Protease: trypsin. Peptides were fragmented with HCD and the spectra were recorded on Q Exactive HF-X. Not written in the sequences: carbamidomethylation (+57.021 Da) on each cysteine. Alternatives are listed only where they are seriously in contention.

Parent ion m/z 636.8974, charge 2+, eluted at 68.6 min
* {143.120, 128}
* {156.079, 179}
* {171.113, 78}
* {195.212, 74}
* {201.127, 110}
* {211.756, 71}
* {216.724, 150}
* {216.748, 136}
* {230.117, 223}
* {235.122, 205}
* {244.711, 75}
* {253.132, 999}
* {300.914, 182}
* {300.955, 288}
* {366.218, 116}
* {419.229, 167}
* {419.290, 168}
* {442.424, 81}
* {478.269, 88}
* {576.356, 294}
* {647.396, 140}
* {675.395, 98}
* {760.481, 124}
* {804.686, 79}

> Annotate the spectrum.
mz,ion
143.120,a2
156.079,y1
171.113,b2
230.117,TQ internal
235.122,y2-H2O
253.132,y2
366.218,y3
576.356,y5
647.396,y6
760.481,y7

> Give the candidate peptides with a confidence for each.
GLTQLLAPLLPH 0.99

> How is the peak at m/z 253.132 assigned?
Ion y2 is the peak at m/z 253.132: the last 2 residues (PH), charge 1+.